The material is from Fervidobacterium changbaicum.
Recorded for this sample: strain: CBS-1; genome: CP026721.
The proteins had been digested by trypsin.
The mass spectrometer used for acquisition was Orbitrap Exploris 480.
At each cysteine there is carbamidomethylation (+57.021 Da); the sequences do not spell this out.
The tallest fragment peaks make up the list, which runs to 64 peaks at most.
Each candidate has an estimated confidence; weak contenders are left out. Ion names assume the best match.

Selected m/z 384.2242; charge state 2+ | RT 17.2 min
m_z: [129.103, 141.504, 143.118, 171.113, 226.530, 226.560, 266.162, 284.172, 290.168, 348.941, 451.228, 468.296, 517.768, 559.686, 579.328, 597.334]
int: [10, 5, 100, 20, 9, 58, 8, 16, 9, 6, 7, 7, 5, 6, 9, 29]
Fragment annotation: y2 = 284.172 | y4 = 468.296 | y5 = 597.334 | b2 = 171.113 | y1-H2O = 129.103 | y2-H2O = 266.162 | y5-H2O = 579.328 | y5-H2O 2+ = 290.168 | a2 = 143.118 | internal ELAH = 451.228
Suggested sequence: GIELAHK
Probability: 0.70